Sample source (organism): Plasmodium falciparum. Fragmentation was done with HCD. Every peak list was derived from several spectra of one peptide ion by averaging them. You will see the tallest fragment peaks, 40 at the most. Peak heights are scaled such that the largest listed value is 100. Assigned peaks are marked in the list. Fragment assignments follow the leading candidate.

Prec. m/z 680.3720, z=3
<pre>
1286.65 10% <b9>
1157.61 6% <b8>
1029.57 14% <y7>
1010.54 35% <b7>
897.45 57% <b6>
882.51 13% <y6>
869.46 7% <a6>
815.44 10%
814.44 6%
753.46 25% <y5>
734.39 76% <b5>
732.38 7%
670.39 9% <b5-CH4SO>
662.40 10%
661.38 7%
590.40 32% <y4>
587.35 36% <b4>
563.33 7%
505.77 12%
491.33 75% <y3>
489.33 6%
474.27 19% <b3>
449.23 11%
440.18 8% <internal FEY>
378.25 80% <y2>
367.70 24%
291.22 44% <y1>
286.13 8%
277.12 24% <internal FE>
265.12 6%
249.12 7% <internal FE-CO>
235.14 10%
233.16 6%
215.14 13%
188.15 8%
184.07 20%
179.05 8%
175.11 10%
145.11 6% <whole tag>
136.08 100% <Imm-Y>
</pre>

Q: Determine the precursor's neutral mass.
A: 2038.094 Da [(m/z − 1.00728) × 3].

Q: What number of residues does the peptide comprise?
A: It contains 14 residues.

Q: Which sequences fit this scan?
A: (itraq4)-LSELM(ox)YLFEYVISK(itraq4), confident